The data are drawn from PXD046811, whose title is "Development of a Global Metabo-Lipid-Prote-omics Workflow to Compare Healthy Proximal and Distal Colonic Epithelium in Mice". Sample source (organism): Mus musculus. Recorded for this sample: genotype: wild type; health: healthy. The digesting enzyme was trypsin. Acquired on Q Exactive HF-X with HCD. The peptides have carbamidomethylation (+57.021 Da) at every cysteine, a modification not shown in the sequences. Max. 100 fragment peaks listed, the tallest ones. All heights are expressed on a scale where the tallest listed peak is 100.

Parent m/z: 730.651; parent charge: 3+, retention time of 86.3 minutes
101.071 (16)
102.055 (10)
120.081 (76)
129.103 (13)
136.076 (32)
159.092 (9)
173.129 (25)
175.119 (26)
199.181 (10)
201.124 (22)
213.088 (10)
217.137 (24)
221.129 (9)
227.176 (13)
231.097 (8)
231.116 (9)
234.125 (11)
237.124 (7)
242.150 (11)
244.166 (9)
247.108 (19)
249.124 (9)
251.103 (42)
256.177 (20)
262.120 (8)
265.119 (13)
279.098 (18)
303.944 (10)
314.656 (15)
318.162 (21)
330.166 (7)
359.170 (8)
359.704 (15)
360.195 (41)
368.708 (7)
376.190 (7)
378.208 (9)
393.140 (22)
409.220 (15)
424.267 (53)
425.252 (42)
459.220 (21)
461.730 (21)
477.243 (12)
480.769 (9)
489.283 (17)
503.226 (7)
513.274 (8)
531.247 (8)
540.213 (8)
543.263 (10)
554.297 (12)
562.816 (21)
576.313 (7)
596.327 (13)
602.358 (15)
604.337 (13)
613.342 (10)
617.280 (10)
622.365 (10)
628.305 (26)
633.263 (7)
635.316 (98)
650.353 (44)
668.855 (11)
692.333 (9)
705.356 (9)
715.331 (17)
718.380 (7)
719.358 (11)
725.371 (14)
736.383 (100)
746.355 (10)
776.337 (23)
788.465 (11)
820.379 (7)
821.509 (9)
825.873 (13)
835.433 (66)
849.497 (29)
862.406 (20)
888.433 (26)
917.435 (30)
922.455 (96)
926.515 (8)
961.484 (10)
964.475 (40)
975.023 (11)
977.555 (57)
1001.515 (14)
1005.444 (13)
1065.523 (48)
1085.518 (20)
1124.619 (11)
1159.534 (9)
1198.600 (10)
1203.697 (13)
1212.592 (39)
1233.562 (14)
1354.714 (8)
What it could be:
- DYNFVN(deam)GSCMLYEANHVR [0.90]
Modifications: deamidation on N6
Theoretical neutral mass: 2188.9306 Da
Explained intensity: 18%
Bond coverage: 9 of 17
Measured neutral mass: 2188.931 Da
Ion assignments: 102.055 -> E immonium, 120.081 -> F immonium, 136.076 -> Y immonium, 175.119 -> y1, 251.103 -> a2, 256.177 -> y2-H2O, 279.098 -> b2, 393.140 -> b3, 540.213 -> b4, 596.327 -> y5, 725.371 -> y6, 776.337 -> y13 2+, 825.873 -> y14 2+, 888.433 -> y7, 1001.515 -> y8